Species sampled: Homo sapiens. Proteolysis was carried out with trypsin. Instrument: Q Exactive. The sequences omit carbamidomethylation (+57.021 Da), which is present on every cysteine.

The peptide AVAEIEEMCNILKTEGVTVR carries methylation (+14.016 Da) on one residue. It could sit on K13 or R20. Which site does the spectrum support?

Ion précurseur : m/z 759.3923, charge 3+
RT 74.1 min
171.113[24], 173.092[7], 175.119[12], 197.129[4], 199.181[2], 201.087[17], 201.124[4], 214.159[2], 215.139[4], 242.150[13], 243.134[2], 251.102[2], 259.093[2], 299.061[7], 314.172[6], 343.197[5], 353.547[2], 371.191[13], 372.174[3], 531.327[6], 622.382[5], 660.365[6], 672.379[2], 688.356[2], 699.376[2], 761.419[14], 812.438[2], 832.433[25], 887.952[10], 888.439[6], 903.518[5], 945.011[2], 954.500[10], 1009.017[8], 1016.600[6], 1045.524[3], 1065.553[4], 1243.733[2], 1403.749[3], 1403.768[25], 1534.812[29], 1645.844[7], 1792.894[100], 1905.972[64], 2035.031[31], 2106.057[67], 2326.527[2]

The site is K13, that is, AVAEIEEMCNILK(+14.02)TEGVTVR. For y1 at 175.119, y5 at 531.327 and y7 at 761.419, K13 gives a match and placement on R20 gives none.

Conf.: strong
Interpreted peaks:
ion	m/z
y15	1792.89
y18	2106.06
y16	1905.97
y17	2035.03
y13	1534.81
y12	1403.77
y14(2+)	832.43
b2	171.11
int. AE	201.09
y7	761.42
b3	242.15
b4	371.19
y1	175.12
y15-H2O(2+)	887.95
y17-H2O(2+)	1009.02
y14-H2O	1645.84
int. AE-CO	173.09
y15-NH3(2+)	888.44
y5	531.33
y9	1016.60
y6	660.37
int. AEI	314.17
y8	903.52
a4	343.20
y11(2+)	622.38
int. VT	201.12
int. EI-CO	215.14
int. EIE	372.17
y11	1243.73
int. EE	259.09
a3	214.16
int. EI	243.13